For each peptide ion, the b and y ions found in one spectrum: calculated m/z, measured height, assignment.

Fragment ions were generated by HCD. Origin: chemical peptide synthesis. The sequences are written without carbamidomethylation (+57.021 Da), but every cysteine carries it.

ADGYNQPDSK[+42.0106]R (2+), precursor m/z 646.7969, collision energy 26
175.119 7 y_1
187.071 3 b_2
244.093 6 b_3
407.156 5 b_4
432.257 8 y_3
521.199 7 b_5
547.283 5 y_4
644.336 100 y_5
649.258 12 b_6
772.395 13 y_6
886.438 20 y_7
1106.522 2 y_9

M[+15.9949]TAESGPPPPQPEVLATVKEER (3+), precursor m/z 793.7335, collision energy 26
175.119 1 y_1
249.090 23 b_2
304.162 4 y_2
320.127 10 b_3
449.170 13 b_4
536.202 6 b_5
561.299 2 y_4
593.224 8 b_6
635.854 12 y_11++
660.367 2 y_5
690.276 3 b_7
748.409 3 y_13++
761.415 4 y_6
787.329 2 b_8
796.936 29 y_14++
832.452 5 y_7
845.462 37 y_15++
893.989 100 y_16++
922.499 39 y_17++
945.536 4 y_8
966.015 32 y_18++
1030.537 21 y_19++
1044.605 2 y_9
1066.055 12 y_20++
1109.493 3 b_11
1116.579 1 y_21++
1173.647 1 y_10
1270.700 16 y_11
1495.812 4 y_13
1592.864 6 y_14
1689.917 3 y_15

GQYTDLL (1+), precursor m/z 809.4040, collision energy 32
186.087 100 b_2
245.186 18 y_2
349.151 37 b_3
450.198 10 b_4
565.225 8 b_5
678.309 7 b_6

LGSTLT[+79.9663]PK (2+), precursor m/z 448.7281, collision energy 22
147.113 3 y_1
171.113 39 b_2
244.166 25 y_2
258.145 9 b_3
363.675 6 y_6++
425.180 10 y_3
472.277 3 b_5
538.264 15 y_4
639.311 18 y_5
726.343 65 y_6
783.365 100 y_7

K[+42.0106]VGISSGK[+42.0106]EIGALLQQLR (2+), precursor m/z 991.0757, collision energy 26
175.119 17 y_1
270.181 35 b_2
288.203 12 y_2
327.203 40 b_3
416.262 22 y_3
440.287 35 b_4
527.319 14 b_5
544.320 35 y_4
614.351 5 b_6
657.404 35 y_5
671.372 5 b_7
770.488 32 y_6
827.978 2 y_15++
847.478 4 b_16++
856.489 25 y_16++
898.547 100 y_8
906.023 4 y_17++
970.520 22 b_9
1011.631 41 y_9
1083.604 25 b_10
1140.674 46 y_10
1211.663 11 b_12
1310.779 14 y_11
1324.747 10 b_13
1367.801 34 y_12
1437.831 10 b_14
1454.833 42 y_13
1541.865 79 y_14
1654.949 5 y_15
1693.948 2 b_16
1711.970 28 y_16
1807.032 2 b_17

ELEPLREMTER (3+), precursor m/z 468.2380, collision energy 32
175.119 20 y_1
243.134 4 b_2
304.162 2 y_2
405.209 5 y_3
411.200 11 y_6++
467.742 17 y_7++
516.269 100 y_8++
536.250 4 y_4
580.790 24 y_9++
637.332 5 y_10++
665.292 3 y_5

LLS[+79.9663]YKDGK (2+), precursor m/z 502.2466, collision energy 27
147.113 46 y_1
204.134 100 y_2
227.175 38 b_2
319.161 14 y_3
389.163 19 y_6++
394.174 11 b_3
445.705 14 y_7++
447.256 13 y_4
610.320 15 y_5
777.318 58 y_6
800.359 35 b_6
890.402 6 y_7

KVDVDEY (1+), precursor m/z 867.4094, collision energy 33
182.081 11 y_1
228.171 19 b_2
343.198 95 b_3
426.151 12 y_3
442.266 67 b_4
557.293 100 b_5
686.336 36 b_6

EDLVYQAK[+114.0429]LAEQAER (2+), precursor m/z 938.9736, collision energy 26
175.119 12 y_1
245.077 19 b_2
304.162 11 y_2
358.161 70 b_3
375.199 26 y_3
457.229 52 b_4
503.257 23 y_4
620.293 17 b_5
632.300 33 y_5
703.337 69 y_6
710.863 94 y_11++
748.351 17 b_6
760.397 27 y_12++
816.421 71 y_7
816.939 26 y_13++
819.388 16 b_7
1058.559 61 y_8
1061.526 20 b_8
1129.596 88 y_9
1174.610 14 b_9
1257.655 81 y_10
1420.718 100 y_11

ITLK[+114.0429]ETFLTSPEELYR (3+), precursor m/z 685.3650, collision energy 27
175.119 5 y_1
215.139 15 b_2
338.182 4 y_2
403.706 61 y_6++
447.222 17 y_7++
451.266 5 y_3
474.263 4 b_7++
530.805 2 b_8++
554.288 2 y_9++
570.361 2 b_4
580.309 11 y_4
581.329 6 b_9++
624.845 2 b_10++
673.372 9 b_11++
699.404 5 b_5
709.352 10 y_5
800.451 6 b_6
806.404 100 y_6
863.936 4 y_13++
893.436 47 y_7
920.478 8 y_14++
947.520 24 b_7
971.002 3 y_15++
994.484 48 y_8
1060.604 13 b_8
1107.568 7 y_9
1161.651 4 b_9
1248.683 4 b_10
1254.636 2 y_10
1484.727 2 y_12

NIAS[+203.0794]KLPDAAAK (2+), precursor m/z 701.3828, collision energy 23
147.113 13 y_1
218.150 27 y_2
228.134 90 b_2
299.171 36 b_3
360.224 94 y_4
572.304 100 y_6
587.819 58 y_10++
685.388 63 y_7
813.483 24 y_8
830.462 20 b_6
1042.542 27 b_8
1103.594 26 y_9
1174.631 44 y_10

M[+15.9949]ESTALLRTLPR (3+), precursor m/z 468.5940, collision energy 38
175.119 33 y_1
272.172 28 y_2
277.085 6 b_2
321.706 5 y_5++
378.248 22 y_6++
385.256 7 y_3
434.790 38 y_7++
470.309 57 y_8++
486.303 20 y_4
520.832 47 y_9++
564.348 100 y_10++
628.870 27 y_11++
642.405 2 y_5